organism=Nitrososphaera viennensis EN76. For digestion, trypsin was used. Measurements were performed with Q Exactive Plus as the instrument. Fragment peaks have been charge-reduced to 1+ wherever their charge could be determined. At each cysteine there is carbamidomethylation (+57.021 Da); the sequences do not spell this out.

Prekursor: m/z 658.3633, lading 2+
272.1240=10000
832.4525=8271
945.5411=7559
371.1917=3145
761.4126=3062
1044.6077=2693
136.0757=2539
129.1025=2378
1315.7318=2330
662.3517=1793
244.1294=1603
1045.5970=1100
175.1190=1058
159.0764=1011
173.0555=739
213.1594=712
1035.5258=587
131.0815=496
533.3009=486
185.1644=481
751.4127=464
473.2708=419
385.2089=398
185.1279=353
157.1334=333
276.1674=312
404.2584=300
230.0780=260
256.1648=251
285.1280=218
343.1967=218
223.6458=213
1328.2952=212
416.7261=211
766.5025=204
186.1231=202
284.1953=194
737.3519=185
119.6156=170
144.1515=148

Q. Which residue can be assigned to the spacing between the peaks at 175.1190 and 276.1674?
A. Gap: 101.0484 | Match: threonine (T) | Residue mass: 101.0477

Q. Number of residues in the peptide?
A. Residues: 12.

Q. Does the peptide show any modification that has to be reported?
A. The answer is no.

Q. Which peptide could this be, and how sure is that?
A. DGVVLAVEEKTR
Confidence in the match: very high, 99%

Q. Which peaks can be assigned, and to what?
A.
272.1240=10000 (b3)
832.4525=8271 (y7)
945.5411=7559 (y8)
371.1917=3145 (b4)
761.4126=3062 (y6)
1044.6077=2693 (y9)
136.0757=2539 (?)
129.1025=2378 (?)
1315.7318=2330 (?)
662.3517=1793 (y5)
244.1294=1603 (a3)
1045.5970=1100 (?)
175.1190=1058 (y1)
159.0764=1011 (?)
173.0555=739 (b2)
213.1594=712 (int VL)
1035.5258=587 (?)
131.0815=496 (?)
533.3009=486 (y4)
185.1644=481 (int VL-CO)
751.4127=464 (?)
473.2708=419 (y8^2+)
385.2089=398 (?)
185.1279=353 (int LA)
157.1334=333 (int LA-CO)
276.1674=312 (y2)
404.2584=300 (y3)
230.0780=260 (?)
256.1648=251 (int GVV)
285.1280=218 (?)
343.1967=218 (a4)
223.6458=213 (?)
1328.2952=212 (?)
416.7261=211 (y7^2+)
766.5025=204 (?)
186.1231=202 (?)
284.1953=194 (int VLA)
737.3519=185 (?)
119.6156=170 (?)
144.1515=148 (?)

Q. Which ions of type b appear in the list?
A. b2, b3 and b4.

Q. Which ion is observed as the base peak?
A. The peak at m/z 272.1240 belongs to b3, i.e. the first 3 residues (DGV), charge 1+.